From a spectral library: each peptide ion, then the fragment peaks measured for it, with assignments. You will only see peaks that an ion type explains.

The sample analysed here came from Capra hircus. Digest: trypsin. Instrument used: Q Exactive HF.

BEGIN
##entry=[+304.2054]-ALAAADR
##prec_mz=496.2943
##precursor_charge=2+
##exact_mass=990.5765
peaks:
    112.087, 154 imm(R-NH3)
    158.093, 132 y1-NH3+
    175.119, 999 y1+
    256.166, 124 LAA internal
    258.108, 28 AAD internal
    273.119, 169 y2-NH3+
    290.147, 48 y2+
    305.211, 76 tag ion
    327.204, 64 LAAA internal
    329.145, 32 AAAD internal
    344.159, 86 y3-NH3+
    361.183, 43 y3+
    376.246, 428 b1+
    415.196, 59 y4-NH3+
    432.219, 78 y4+
    461.330, 39 a2+
    486.230, 44 y5-NH3+
    487.296, 28 p-H2O++
    489.332, 184 b2+
    503.257, 146 y5+
    560.367, 186 b3+
    616.343, 185 y6+
    631.406, 98 b4+
    702.447, 27 b5+
    817.467, 39 b6+
END
Certainty: 99%

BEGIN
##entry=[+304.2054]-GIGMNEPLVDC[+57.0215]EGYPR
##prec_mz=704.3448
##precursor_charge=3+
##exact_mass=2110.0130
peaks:
    102.055, 463 imm(E)
    104.053, 403 imm(M)
    112.087, 44 imm(R-NH3)
    133.043, 81 imm(C(cam))
    136.075, 114 imm(Y)
    158.093, 58 y1-NH3+
    161.075, 94 GM-CO internal
    175.119, 252 y1+
    183.149, 555 PL-CO internal
    189.070, 73 GM internal
    211.144, 370 PL internal
    215.104, 33 VD internal
    216.098, 64 NE-CO internal
    226.082, 218 NE-H2O internal
    244.093, 170 NE internal
    246.091, 41 MN internal
    255.145, 487 y2-NH3+
    272.172, 480 y2+
    290.082, 65 C[+57.0215]E internal
    303.111, 54 GMN internal
    310.214, 52 PLV internal
    347.101, 152 C[+57.0215]EG internal
    362.230, 767 b1+
    375.134, 73 MNE internal
    405.108, 67 DC[+57.0215]E internal
    418.210, 51 y3-NH3+
    425.237, 54 PLVD internal
    435.236, 89 y3+
    447.320, 277 a2+
    462.130, 119 DC[+57.0215]EG internal
    475.315, 585 b2+
    492.256, 444 y4+
    504.339, 41 a3+
    532.335, 999 b3+
    603.277, 59 y10++
    621.298, 166 y5+
    635.379, 175 a4+
    663.375, 437 b4+
    749.423, 35 a5+
    764.316, 32 y6-NH3+
    777.421, 594 b5+
    781.329, 629 y6+
    889.440, 88 b6-NH3+
    896.358, 599 y7+
    906.463, 595 b6+
    995.428, 539 y8+
    1003.524, 46 b7+
    1088.599, 40 a8+
    1108.503, 149 y9+
    1109.508, 166 y9+ isotope
    1116.599, 54 b8+
    1205.562, 325 y10+
END
Certainty: 99%

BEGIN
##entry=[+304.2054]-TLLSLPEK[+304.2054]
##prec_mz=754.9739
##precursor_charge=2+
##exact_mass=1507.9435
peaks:
    199.109, 60 PE-CO internal
    227.103, 99 PE internal
    305.208, 175 tag ion
    378.263, 38 a1+
    406.256, 493 b1+
    451.314, 430 y1+
    491.345, 163 a2+
    501.331, 197 b2-H2O+
    519.340, 521 b2+
    562.346, 37 y2-H2O+
    580.358, 67 y2+
    604.431, 130 a3+
    614.414, 66 b3-H2O+
    632.423, 471 b3+
    659.395, 22 y3-H2O+
    677.409, 999 y3+
    691.465, 72 a4+
    701.446, 531 b4-H2O+
    719.456, 511 b4+
    745.971, 20 p-H2O++
    790.494, 103 y4+
    804.544, 89 a5+
    814.533, 240 b5-H2O+
    832.539, 184 b5+
    877.526, 151 y5+
    990.612, 67 y6+
    1058.634, 33 b7+
    1103.690, 50 y7+
END
Certainty: 99%

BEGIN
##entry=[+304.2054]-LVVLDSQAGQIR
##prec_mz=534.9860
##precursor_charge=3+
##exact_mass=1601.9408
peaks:
    101.071, 161 imm(Q)
    112.087, 27 imm(R-NH3)
    129.066, 52 AG internal
    158.092, 58 y1-NH3+
    175.073, 39 DS-CO internal
    175.119, 226 y1+
    185.055, 22 DS-H2O internal
    185.165, 88 VL-CO internal
    186.088, 93 GQ internal
    199.143, 20 VV internal
    201.124, 52 LD-CO internal
    203.067, 44 DS internal
    213.161, 41 VL internal
    216.099, 68 SQ internal
    229.118, 81 LD internal
    257.124, 93 QAG internal
    271.178, 109 y2-NH3+
    288.204, 81 y2+
    298.140, 19 LDS-H2O internal
    299.172, 21 GQI internal
    316.149, 25 LDS internal
    390.299, 115 a1+
    399.241, 21 y3-NH3+
    418.293, 999 b1+
    456.262, 29 y4-NH3+
    473.284, 335 y4+
    489.367, 96 a2+
    517.361, 961 b2+
    527.297, 38 y5-NH3+
    544.321, 454 y5+
    588.439, 68 a3+
    616.430, 461 b3+
    655.354, 92 y6-NH3+
    672.382, 101 y6+
    729.510, 39 b4+
    742.391, 46 y7-NH3+
    759.411, 293 y7+
    844.536, 59 b5+
    856.414, 38 y8-H2O+
    857.414, 38 y8-NH3+
    874.436, 244 y8+
    969.511, 35 y9-H2O+
    987.511, 85 y9+
END
Certainty: 99%

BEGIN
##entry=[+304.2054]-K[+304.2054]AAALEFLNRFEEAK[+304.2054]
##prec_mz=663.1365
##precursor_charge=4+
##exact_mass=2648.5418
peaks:
    102.055, 166 imm(E)
    305.210, 502 tag ion
    369.259, 999 b1++
    404.772, 478 b2++
    440.290, 391 b3++
    451.314, 715 y1+
    475.811, 508 b4++
    532.357, 198 b5++
    596.873, 322 b6++
    670.415, 307 b7++
    1100.132, 202 b14++
END
Certainty: 99%